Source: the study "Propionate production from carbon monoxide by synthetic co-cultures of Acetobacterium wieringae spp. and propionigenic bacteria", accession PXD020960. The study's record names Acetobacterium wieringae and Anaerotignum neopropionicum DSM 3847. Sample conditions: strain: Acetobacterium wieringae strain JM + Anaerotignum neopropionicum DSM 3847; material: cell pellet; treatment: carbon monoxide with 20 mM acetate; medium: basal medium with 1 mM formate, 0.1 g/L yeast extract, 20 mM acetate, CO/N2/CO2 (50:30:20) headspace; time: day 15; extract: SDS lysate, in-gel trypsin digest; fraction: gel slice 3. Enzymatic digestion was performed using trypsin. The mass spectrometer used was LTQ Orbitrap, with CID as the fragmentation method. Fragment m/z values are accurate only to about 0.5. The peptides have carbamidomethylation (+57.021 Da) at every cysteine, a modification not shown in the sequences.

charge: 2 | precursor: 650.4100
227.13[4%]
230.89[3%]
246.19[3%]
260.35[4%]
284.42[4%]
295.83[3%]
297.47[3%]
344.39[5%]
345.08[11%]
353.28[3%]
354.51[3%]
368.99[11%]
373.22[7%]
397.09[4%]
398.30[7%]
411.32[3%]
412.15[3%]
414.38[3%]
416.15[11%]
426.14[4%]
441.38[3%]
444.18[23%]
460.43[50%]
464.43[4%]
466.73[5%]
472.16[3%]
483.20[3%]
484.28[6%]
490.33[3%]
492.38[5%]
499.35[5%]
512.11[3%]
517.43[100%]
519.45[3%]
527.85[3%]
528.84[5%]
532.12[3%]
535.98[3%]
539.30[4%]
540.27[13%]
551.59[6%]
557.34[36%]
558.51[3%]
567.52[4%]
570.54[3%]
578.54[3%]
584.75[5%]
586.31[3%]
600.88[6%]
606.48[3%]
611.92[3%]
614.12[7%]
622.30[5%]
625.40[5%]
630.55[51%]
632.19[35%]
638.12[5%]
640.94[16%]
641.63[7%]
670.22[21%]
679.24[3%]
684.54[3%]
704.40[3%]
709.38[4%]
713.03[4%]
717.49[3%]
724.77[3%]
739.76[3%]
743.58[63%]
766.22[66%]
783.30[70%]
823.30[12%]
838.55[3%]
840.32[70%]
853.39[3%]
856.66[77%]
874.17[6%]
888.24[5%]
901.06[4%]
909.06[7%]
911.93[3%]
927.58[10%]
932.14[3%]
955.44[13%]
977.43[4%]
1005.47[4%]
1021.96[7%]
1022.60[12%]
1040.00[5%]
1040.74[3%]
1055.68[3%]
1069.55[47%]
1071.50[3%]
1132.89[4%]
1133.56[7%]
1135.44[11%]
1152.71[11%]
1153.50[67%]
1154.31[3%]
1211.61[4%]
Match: VMNVILLGSIIK 99%
Theoretical neutral mass: 1298.7996 Da
Mass error: +4.5 ppm
Explained intensity: 65%
Residues the ladder does not order: V1-M2
Matched peaks: 345.08 [b3], 373.22 [y3], 416.15 [a4], 426.14 [b4-H2O], 444.18 [b4], 460.43 [y4], 499.35 [y5-H2O], 517.43 [y5], 539.30 [b5-H2O], 540.27 [b5-NH3], 557.34 [b5], 558.51 [b5 13C], 630.55 [y6], 670.22 [b6], 743.58 [y7], 783.30 [b7], 823.30 [b8-NH3], 838.55 [y8-H2O], 840.32 [b8], 856.66 [y8], 927.58 [b9], 955.44 [y9], 1022.60 [b10-H2O], 1069.55 [y10], 1153.50 [b11], 1154.31 [b11 13C]